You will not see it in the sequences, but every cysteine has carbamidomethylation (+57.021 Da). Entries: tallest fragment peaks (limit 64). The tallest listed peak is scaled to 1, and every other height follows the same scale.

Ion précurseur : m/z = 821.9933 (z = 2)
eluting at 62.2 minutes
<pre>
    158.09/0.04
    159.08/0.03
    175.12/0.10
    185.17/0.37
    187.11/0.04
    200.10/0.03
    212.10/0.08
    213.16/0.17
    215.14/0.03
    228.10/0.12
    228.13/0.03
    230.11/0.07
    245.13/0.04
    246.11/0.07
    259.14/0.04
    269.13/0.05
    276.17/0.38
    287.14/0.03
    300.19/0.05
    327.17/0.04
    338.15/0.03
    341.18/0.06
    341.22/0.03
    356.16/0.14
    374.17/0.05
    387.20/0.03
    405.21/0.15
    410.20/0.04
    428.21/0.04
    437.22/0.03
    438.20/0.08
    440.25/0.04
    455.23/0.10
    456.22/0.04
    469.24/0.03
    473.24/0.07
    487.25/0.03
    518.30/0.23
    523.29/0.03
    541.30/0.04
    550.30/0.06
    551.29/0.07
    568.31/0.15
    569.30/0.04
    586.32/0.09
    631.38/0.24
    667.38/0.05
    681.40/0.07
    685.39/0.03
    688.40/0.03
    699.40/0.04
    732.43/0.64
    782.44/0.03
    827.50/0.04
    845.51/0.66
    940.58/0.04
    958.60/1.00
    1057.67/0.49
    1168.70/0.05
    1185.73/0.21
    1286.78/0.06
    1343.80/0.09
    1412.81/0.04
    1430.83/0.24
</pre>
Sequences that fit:
* LVSGTQVLLTLLETR, 99%
Modified residues: none; Theoretical neutral mass: 1641.9665 Da; Explained intensity: 84%; Source protein: Serine/threonine-protein phosphatase 6 regulatory subunit 2 (PPP6R2, O75170); Protein positions: 265-279; Species: Homo sapiens; Order not fixed by the main ion series: L1-V2
Fragment ions: 158.09 y1-NH3; 159.08 int(GT); 175.12 y1; 185.17 a2; 187.11 int(VS); 212.10 int(TQ-H2O); 213.16 b2; 215.14 int(LT); 228.10 int(SGT-H2O); 228.13 int(QV); 230.11 int(TQ); 246.11 int(SGT); 259.14 y2-NH3; 269.13 int(GTQ-H2O); 276.17 y2; 287.14 int(GTQ); 300.19 b3; 341.22 int(QVL); 374.17 int(SGTQ); 387.20 y3-H2O; 405.21 y3; 440.25 b5-H2O; 518.30 y4; 568.31 b6-H2O; 586.32 b6; 631.38 y5; 667.38 b7-H2O; 685.39 b7; 732.43 y6; 827.50 y7-H2O; 845.51 y7; 940.58 y8-H2O; 958.60 y8; 1057.67 y9; 1168.70 y10-NH3; 1185.73 y10; 1286.78 y11; 1343.80 y12; 1412.81 y13-H2O; 1430.83 y13

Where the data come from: The sample comes from Homo sapiens. Ions fragmented via HCD.